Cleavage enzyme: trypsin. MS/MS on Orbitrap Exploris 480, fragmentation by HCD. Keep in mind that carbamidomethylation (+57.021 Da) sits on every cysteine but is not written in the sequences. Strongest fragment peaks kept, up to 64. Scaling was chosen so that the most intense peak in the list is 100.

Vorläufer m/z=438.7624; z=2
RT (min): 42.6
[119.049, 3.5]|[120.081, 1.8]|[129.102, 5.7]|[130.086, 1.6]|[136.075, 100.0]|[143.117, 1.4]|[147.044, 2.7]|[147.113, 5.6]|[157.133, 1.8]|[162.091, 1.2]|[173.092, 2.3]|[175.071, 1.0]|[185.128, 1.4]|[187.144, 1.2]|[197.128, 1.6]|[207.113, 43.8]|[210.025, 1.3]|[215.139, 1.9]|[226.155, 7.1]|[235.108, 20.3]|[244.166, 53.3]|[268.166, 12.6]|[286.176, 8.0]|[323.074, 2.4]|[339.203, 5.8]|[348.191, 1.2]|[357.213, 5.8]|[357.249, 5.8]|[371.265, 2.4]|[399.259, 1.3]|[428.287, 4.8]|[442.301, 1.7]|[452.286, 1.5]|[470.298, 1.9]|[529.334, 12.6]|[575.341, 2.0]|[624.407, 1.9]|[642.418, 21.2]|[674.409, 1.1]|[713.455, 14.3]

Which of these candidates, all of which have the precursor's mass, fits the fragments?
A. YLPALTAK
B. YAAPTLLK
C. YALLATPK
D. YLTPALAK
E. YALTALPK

(E)
Matched b and y ions stand at 2 for A, 4 for B, 7 for C, 2 for D and 9 for E.

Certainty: almost certain
Peak labels: 136.075 imm Y, 244.166 y2+, 207.113 a2+, 642.418 y6+, 235.108 b2+, 713.455 y7+, 268.166 int(ALT-H2O), 529.334 y5+, 286.176 int(ALT), 226.155 y2-H2O+, 357.213 int(ALTA), 357.249 y3+, 129.102 y1-H2O+, 147.113 y1+, 428.287 y4+, 173.092 int(TA), 624.407 y6-H2O+, 215.139 int(LT), 157.133 int(AL-CO), 130.086 y1-NH3+, 197.128 int(LT-H2O), 185.128 int(AL), 399.259 int(LTAL), 187.144 int(LT-CO), 348.191 b3+